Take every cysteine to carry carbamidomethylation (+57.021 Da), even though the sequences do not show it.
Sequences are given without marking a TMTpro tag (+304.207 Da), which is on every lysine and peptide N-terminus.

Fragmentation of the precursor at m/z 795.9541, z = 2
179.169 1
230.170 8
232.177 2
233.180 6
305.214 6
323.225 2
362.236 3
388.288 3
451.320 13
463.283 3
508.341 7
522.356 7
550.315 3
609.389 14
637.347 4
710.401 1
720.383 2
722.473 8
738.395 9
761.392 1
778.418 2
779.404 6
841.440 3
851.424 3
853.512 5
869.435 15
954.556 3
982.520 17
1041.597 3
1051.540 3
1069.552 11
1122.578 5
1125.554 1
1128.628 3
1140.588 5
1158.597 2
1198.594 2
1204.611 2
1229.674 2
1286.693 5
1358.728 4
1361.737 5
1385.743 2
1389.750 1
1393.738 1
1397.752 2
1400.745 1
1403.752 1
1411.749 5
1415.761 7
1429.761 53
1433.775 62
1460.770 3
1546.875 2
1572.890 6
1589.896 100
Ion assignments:
mz,ion
982.520,b7
869.435,b6
609.389,y3
451.320,y1
1069.552,b8
738.395,b5
722.473,y4
522.356,y2
305.214,whole tag
853.512,y5
1140.588,b9
1122.578,b9-H2O
637.347,b4
362.236,b1
463.283,b2
1051.540,b8-H2O
841.440,a6
1128.628,y8
954.556,y6
550.315,b3
1041.597,y7
851.424,b6-H2O
1229.674,y9
720.383,b5-H2O
710.401,a5
Potential peptides: {"GTSSTMLSAK": "99%"}
Formula: C55[13C]14H121N13[15N]4O22S | Calculated monoisotopic mass: 1589.8944 Da | Mass error: -0.5 ppm | Bonds covered: 9 of 9 | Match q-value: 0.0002 | Protein match: Large ribosomal subunit protein mL37 (Mrpl37, Q6AXT0) | Residues: 224-233 | Taxon: Rattus norvegicus | Measured neutral mass: 1589.894 Da

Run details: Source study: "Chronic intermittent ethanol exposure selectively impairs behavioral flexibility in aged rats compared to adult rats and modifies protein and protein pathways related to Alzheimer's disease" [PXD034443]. Material from Rattus norvegicus was analysed. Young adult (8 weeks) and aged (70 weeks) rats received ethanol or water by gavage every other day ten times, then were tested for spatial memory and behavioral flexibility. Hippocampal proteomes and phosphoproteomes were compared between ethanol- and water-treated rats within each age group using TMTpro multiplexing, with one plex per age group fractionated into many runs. The sample: material: hippocampus; time: aged (70 weeks old at start); tmt mix: ethanol gavage and water gavage rats; fraction: 10. Protein digestion was performed with trypsin. Instrument: Q Exactive HF.